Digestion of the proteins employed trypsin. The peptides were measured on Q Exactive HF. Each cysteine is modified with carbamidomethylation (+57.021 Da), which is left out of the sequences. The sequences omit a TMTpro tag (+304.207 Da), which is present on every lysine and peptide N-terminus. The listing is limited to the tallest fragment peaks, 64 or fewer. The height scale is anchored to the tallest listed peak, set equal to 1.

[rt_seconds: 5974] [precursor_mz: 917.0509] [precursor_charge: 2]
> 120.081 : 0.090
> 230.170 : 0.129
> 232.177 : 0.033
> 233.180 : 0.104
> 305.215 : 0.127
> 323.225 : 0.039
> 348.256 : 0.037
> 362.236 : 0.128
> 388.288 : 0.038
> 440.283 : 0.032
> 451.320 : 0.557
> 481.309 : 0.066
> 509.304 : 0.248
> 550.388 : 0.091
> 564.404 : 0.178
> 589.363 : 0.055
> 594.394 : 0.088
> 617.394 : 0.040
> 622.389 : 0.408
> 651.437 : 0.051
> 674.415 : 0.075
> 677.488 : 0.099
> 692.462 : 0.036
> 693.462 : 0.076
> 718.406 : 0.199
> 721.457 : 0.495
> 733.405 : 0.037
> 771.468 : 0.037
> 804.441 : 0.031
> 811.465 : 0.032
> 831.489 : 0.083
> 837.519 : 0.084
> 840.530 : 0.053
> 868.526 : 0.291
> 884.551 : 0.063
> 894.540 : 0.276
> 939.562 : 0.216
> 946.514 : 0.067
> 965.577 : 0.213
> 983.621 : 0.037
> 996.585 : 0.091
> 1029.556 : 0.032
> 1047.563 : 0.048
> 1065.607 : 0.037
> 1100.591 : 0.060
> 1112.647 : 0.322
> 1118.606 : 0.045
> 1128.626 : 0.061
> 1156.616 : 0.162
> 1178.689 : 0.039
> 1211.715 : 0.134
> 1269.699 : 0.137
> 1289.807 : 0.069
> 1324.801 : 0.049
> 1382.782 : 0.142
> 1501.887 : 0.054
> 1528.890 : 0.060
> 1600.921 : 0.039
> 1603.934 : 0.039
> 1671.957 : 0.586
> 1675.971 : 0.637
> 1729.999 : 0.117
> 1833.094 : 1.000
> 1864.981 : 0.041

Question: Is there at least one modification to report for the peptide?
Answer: Negative.

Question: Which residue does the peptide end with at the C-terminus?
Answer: The residue is lysine (K).

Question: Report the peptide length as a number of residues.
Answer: The peptide is 11 residues long.

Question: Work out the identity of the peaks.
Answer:
451.320 y1
564.404 y2
677.488 y3
837.519 y4
894.540 y5
965.577 y6
1112.647 y7
1211.715 y8
1324.801 y9
362.236 b1
509.304 b2
622.389 b3
721.457 b4
868.526 b5
939.562 b6
996.585 b7
1156.616 b8
1269.699 b9
1382.782 b10
481.309 a2
594.394 a3
693.462 a4
840.530 a5
1128.626 a8
1833.094 p
120.081 imm(F)
305.215 intact tag

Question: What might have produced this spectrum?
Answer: GFLVFAGCLLK
Confidence in the match: 0.99

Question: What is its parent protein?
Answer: D-beta-hydroxybutyrate dehydrogenase, mitochondrial (Bdh1, P29147), residues 79 to 89.